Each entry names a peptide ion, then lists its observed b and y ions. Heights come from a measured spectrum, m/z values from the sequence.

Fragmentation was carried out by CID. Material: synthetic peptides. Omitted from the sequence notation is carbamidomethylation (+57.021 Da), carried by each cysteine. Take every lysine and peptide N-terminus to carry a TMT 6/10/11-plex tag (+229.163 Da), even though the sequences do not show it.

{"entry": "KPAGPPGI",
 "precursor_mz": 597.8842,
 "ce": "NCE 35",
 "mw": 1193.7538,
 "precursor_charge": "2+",
 "m_z": [286.176, 383.229, 406.773, 440.250, 455.300, 503.826, 511.287, 532.337, 587.428, 608.340, 684.481, 755.518, 812.539, 909.592],
 "i": [20, 64, 100, 18, 62, 3, 2, 82, 85, 67, 2, 26, 63, 2],
 "ion": ["y3", "y4", "b4++", "y5", "b5++", "b6++", "y6", "b7++", "b1", "y7", "b2", "b3", "b4", "b5"]}

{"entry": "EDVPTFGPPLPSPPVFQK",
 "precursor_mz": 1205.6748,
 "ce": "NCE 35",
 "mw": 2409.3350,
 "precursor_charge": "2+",
 "m_z": [359.213, 376.276, 474.240, 504.334, 573.308, 651.403, 670.361, 718.429, 746.940, 771.409, 820.474, 847.524, 918.477, 919.524, 944.577, 969.059, 975.498, 1026.572, 1031.609, 1072.551, 1128.661, 1169.604, 1241.745, 1282.688, 1338.798, 1379.741, 1435.851, 1466.773, 1492.873, 1639.941, 1740.989, 1759.947, 1838.041, 1907.015, 1937.110],
 "i": [3, 9, 55, 5, 43, 10, 4, 16, 2, 13, 2, 5, 40, 39, 64, 2, 62, 1, 6, 8, 100, 5, 3, 50, 13, 1, 61, 20, 67, 12, 4, 5, 54, 4, 13],
 "ion": ["b1", "y1", "b2", "y2", "b3", "y3", "b4", "y11++", "y12++", "b5", "y13++", "y5", "b6", "y15++", "y6", "y16++", "b7", "y17++", "y7", "b8", "y8", "b9", "y9", "b10", "y10", "b11", "y11", "b12", "y12", "y13", "y14", "b15", "y15", "b16", "y16"]}

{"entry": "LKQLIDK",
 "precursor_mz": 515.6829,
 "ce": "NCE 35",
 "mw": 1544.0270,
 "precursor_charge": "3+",
 "m_z": [188.642, 343.254, 350.760, 359.239, 376.276, 414.789, 471.331, 491.303, 527.873, 585.387, 601.897, 604.387, 700.512, 717.471, 828.571, 845.529, 941.655, 1054.739, 1169.766],
 "i": [2, 9, 16, 4, 66, 46, 80, 33, 25, 100, 32, 34, 3, 14, 6, 6, 3, 2, 2],
 "ion": ["y1++", "b1", "b2++", "y4++", "y1", "b3++", "b4++", "y2", "b5++", "b6++", "y6++", "y3", "b2", "y4", "b3", "y5", "b4", "b5", "b6"]}

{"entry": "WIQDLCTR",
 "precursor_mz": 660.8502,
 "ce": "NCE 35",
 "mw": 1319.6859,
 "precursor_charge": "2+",
 "m_z": [276.167, 416.250, 436.197, 529.334, 549.281, 772.419, 792.367, 885.503, 905.451, 1045.534, 1146.582],
 "i": [2, 17, 2, 13, 100, 96, 11, 13, 21, 6, 4],
 "ion": ["y2", "b1", "y3", "b2", "y4", "b4", "y6", "b5", "y7", "b6", "b7"]}

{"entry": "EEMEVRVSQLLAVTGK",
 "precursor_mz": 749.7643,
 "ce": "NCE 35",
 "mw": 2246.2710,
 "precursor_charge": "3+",
 "m_z": [359.213, 376.276, 433.297, 465.813, 488.255, 502.258, 529.842, 534.345, 551.792, 595.308, 619.296, 622.892, 633.413, 659.337, 700.943, 704.450, 715.879, 750.477, 772.421, 807.940, 814.998, 817.534, 847.407, 857.474, 880.519, 907.998, 930.619, 936.509, 945.040, 1003.508, 1058.677, 1102.576, 1145.709, 1189.608, 1244.778, 1317.667, 1430.751, 1543.835, 1614.872, 1713.941],
 "i": [13, 18, 34, 1, 30, 11, 3, 65, 1, 6, 29, 1, 49, 53, 4, 62, 29, 1, 73, 100, 6, 28, 13, 59, 38, 32, 8, 11, 39, 5, 4, 1, 5, 1, 5, 1, 3, 3, 3, 3],
 "ion": ["b1", "y1", "y2", "y7++", "b2", "b6++", "y8++", "y3", "b7++", "b8++", "b3", "y10++", "y4", "b9++", "y11++", "y5", "b10++", "y12++", "b11++", "b12++", "y13++", "y6", "b5", "b13++", "y14++", "b14++", "y7", "b15++", "y15++", "b6", "y8", "b7", "y9", "b8", "y10", "b9", "b10", "b11", "b12", "b13"]}

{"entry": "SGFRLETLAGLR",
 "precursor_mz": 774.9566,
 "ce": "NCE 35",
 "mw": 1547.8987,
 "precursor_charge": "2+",
 "m_z": [317.202, 345.224, 374.224, 416.262, 460.264, 510.787, 514.814, 521.292, 529.346, 567.329, 588.348, 602.848, 616.859, 630.393, 631.359, 677.393, 687.901, 759.436, 790.477, 872.520, 919.520, 1020.568, 1028.621, 1133.652, 1175.690, 1204.689, 1232.711, 1261.710, 1374.794],
 "i": [5, 6, 3, 8, 5, 5, 6, 6, 10, 11, 8, 13, 14, 100, 59, 19, 65, 24, 10, 33, 68, 3, 2, 8, 6, 11, 2, 19, 78],
 "ion": ["b1", "y3", "b2", "y4", "b6++", "b7++", "y9++", "b3", "y5", "b8++", "y10++", "b9++", "y11++", "y6", "b10++", "b4", "b11++", "y7", "b5", "y8", "b6", "b7", "y9", "b8", "y10", "b9", "y11", "b10", "b11"]}

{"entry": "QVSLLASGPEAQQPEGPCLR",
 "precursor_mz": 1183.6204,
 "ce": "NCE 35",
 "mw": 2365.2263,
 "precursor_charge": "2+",
 "m_z": [358.229, 448.234, 457.297, 544.329, 545.286, 602.308, 657.413, 731.350, 770.497, 828.403, 841.534, 855.417, 911.959, 928.567, 956.462, 985.588, 1082.641, 1084.520, 1155.557, 1211.683, 1282.720, 1284.600, 1381.653, 1410.779, 1438.674, 1525.706, 1538.838, 1596.744, 1635.890, 1709.828, 1764.933, 1821.954, 1822.912, 1909.944],
 "i": [17, 1, 26, 36, 11, 56, 58, 4, 100, 80, 77, 2, 1, 43, 22, 20, 2, 16, 43, 24, 25, 1, 47, 19, 75, 92, 61, 89, 2, 32, 20, 4, 11, 23],
 "ion": ["b1", "y3", "b2", "b3", "y4", "y5", "b4", "y6", "b5", "y7", "b6", "y16++", "y17++", "b7", "y8", "b8", "b9", "y9", "y10", "b10", "b11", "y11", "y12", "b12", "y13", "y14", "b13", "y15", "b14", "y16", "b15", "b16", "y17", "y18"]}

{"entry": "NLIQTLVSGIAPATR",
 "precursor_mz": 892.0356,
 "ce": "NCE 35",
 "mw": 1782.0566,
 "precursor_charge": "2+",
 "m_z": [343.203, 344.213, 347.204, 444.257, 457.297, 515.294, 543.319, 570.381, 628.378, 685.399, 698.440, 772.431, 799.488, 871.500, 912.572, 984.584, 1011.640, 1085.631, 1098.672, 1155.693, 1213.690, 1268.778, 1326.774, 1339.815, 1439.858, 1507.905, 1608.952],
 "i": [4, 46, 1, 34, 71, 30, 2, 72, 6, 33, 51, 72, 38, 57, 40, 40, 55, 57, 24, 10, 100, 36, 62, 45, 24, 1, 6],
 "ion": ["y7++", "b1", "y3", "y4", "b2", "y5", "y11++", "b3", "y6", "y7", "b4", "y8", "b5", "y9", "b6", "y10", "b7", "y11", "b8", "b9", "y12", "b10", "y13", "b11", "y14", "b13", "b14"]}